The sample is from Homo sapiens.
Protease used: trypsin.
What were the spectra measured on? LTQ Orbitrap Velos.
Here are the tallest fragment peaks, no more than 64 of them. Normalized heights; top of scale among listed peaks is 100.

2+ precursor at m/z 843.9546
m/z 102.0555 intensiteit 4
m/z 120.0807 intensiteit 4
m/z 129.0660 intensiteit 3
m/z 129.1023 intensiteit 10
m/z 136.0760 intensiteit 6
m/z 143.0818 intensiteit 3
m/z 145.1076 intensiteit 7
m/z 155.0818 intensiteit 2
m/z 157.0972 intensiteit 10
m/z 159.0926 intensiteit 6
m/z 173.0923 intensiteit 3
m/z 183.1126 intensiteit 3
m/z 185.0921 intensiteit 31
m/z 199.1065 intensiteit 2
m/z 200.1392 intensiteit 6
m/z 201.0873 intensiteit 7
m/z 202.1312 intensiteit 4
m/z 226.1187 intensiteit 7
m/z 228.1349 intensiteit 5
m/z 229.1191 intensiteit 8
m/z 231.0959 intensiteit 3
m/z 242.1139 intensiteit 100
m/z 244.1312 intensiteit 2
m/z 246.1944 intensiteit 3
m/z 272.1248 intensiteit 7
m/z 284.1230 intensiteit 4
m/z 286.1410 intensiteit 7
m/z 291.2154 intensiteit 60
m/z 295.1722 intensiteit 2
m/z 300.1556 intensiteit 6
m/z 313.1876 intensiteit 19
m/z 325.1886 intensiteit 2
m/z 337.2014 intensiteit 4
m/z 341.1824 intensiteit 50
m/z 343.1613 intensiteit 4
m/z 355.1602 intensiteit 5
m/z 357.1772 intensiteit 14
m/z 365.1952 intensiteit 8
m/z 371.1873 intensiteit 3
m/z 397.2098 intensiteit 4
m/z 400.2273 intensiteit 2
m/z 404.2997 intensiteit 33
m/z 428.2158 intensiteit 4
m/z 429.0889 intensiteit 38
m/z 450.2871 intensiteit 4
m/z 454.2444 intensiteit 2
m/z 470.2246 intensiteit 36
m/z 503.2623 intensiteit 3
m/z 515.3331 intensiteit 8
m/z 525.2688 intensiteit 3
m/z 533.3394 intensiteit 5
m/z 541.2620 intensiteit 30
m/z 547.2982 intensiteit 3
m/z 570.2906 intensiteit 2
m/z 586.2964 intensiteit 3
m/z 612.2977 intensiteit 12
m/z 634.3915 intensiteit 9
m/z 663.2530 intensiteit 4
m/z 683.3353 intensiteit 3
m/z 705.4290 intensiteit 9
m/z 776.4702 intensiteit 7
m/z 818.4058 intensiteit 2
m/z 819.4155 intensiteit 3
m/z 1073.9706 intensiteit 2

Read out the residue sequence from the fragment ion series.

With a charge of 2+, the precursor at m/z 843.9546 amounts to 1685.895 Da as a neutral molecule.

Here is the y series, read from the C-terminus and starting from water plus a proton (19.018):
y1 291.2154: +272.1976 = K(+144.10)
y2 404.2997: +113.0843 = L/I
y3 533.3394: +129.0397 = E
y4 634.3915: +101.0521 = T
y5 705.4290: +71.0375 = A
y6 776.4702: +71.0412 = A
Step from the last y ion to MH+: 910.43 = a stretch that the mass alone does not identify

b ladder, starting at 1.007 for a proton, read from the N-terminus:
b2 185.0921: +184.0848 = a gap that fits P + S (order open)
b3 242.1139: +57.0218 = G
b4 341.1824: +99.0685 = V
b5 470.2246: +129.0422 = E
b6 541.2620: +71.0374 = A
b7 612.2977: +71.0357 = A
b8 683.3353: +71.0376 = A

Given the precursor mass, the b ion at 683.3353 and the y ion at 776.4702 break bonds that are 228.10 apart: a gap that fits D + L/I, or E + V, or M + P, or N + N (order open)

That gives [184.0848 Da]GVEAAA[228.10 Da]AATELK[iTRAQ4plex]; these steps do not settle the rest. Mass does not tell L from I, so L stands for either.

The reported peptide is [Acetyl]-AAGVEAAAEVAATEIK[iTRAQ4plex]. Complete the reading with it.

184.0848 = [Acetyl]-AA (calculated 184.085)
228.10 = EV (calculated 228.111)
The whole peptide comes to 1685.896 Da, against 1685.895 measured.

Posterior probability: 99%
Assigned peaks:
mz,ion
102.0555,imm E
129.0660,int(AG)
143.0818,int(AA)
155.0818,int(AT-H2O)
157.0972,a2+
173.0923,int(AT)
185.0921,b2+
201.0873,int(EA)
226.1187,int(AAT-H2O)
228.1349,int(AGV)
229.1191,int(VE)
231.0959,int(TE)
242.1139,b3+
244.1312,int(AAT)
272.1248,int(EAA)
286.1410,int(GVE)
291.2154,y1+
300.1556,int(VEA)
313.1876,a4+
341.1824,b4+
343.1613,int(EAAA)
357.1772,int(AGVE)
404.2997,y2+
470.2246,b5+
515.3331,y3-H2O+
533.3394,y3+
541.2620,b6+
612.2977,b7+
634.3915,y4+
683.3353,b8+
705.4290,y5+
776.4702,y6+